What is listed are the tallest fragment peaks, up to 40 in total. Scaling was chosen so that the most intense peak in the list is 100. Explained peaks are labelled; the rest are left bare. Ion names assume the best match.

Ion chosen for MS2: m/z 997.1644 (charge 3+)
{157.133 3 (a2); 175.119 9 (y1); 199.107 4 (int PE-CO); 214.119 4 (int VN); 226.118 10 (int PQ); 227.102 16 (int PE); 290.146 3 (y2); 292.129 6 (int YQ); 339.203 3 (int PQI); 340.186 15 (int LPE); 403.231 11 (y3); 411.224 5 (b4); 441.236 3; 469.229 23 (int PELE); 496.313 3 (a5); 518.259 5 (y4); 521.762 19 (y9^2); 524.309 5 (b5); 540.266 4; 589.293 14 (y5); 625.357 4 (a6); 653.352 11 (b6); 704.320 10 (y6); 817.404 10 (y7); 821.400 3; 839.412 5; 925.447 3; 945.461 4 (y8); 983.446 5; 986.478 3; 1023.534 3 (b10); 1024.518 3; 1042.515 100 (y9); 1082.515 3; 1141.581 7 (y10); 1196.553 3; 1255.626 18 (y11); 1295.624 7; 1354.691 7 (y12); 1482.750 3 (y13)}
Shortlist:
1. ALPELEPSSVFSSYQVNVPQIDADIDR	99%
Precursor error: -0.1 ppm; Cleavages seen: 17 of 26; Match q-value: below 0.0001; Protein match: Efflux pump membrane transporter (mexF, Q9I0Y8); Location: 717-743; Observed mass: 2988.471 Da; Residues whose order the peaks leave open: A1-E4, P7-V10, F11-Y14

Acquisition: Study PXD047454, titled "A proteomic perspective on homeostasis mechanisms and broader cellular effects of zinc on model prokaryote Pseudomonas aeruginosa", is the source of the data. The sample originates from Pseudomonas aeruginosa PAO1. Recorded for this sample: material: cells; medium: M9 minimal medium; time: 16 h (mid-log phase). Proteins were digested with trypsin. These spectra were measured on Q Exactive.